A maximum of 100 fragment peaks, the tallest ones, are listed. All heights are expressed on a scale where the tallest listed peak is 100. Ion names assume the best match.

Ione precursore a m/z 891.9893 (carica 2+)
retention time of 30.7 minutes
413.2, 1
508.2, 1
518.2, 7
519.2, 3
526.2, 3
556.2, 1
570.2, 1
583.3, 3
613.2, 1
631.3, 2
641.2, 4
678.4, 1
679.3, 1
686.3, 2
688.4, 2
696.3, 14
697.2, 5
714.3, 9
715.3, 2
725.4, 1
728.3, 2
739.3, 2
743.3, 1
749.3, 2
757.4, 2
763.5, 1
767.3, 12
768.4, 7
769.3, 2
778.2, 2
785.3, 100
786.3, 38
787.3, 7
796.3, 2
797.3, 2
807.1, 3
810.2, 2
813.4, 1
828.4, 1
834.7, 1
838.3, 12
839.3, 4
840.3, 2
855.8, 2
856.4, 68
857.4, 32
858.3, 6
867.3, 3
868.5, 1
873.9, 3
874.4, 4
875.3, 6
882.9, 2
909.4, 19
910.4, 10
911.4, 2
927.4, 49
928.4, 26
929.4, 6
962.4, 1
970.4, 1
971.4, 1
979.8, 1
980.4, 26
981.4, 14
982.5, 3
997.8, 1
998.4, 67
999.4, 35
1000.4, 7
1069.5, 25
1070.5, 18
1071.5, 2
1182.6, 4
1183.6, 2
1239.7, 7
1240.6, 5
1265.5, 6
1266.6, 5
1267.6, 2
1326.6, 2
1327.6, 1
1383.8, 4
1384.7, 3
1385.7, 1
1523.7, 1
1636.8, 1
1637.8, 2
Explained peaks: 785.3 [y(8) or b(10)]; 856.4 [y(9) or b(11)]; 998.4 [y(11) or b(13)]; 927.4 [y(10)]; 980.4 [b(13)-H2O or y(11)-H2O]; 928.4 [y(10) M+1]; 1069.5 [y(12)]; 909.4 [b(12)-H2O]; 1070.5 [y(12) M+1]; 696.3 [b(9)-H2O]; 838.3 [b(11)-H2O]; 767.3 [b(10)-H2O or y(8)-H2O]; 910.4 [b(12)-H2O M+1]; 714.3 [b(9)]; 1239.7 [y(14)]; 518.2 [y(5)]; 1265.5 [b(16)]; 1266.6 [b(16) M+1]; 1240.6 [y(14) M+1]; 1383.8 [y(16)]; 1182.6 [y(13)]; 526.2 [b(7)-H2O]; 519.2 [y(5) M+1]; 807.1 [y(19)++]; 583.3 [b(8)-H2O]; 1384.7 [y(16) M+1]; 1183.6 [y(13) M+1]; 715.3 [b(9) M+1]; 631.3 [y(6)]; 688.4 [y(7)]; 1636.8 [b(20)]; 1523.7 [b(19)]
Rank 1: GLSAAGSGIAAAAPGIGNSIK (prob. 50%); or GLSAAGSGIAAAAPGIGNSLK (prob. 50%)
The sequence fits with Ile and with Leu.
Measured neutral mass: 1781.964 Da

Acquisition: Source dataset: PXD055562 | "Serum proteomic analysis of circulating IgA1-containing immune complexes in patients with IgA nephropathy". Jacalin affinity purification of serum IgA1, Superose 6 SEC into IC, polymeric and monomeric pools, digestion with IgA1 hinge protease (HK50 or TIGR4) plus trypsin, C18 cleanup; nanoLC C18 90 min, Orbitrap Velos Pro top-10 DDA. Conditions of this sample: organism: Homo sapiens; material: blood serum; extract: polymeric IgA1 fraction. Proteolysis was carried out with trypsin. Spectra from LTQ Orbitrap Velos. Fragment tolerance: 0.5 m/z.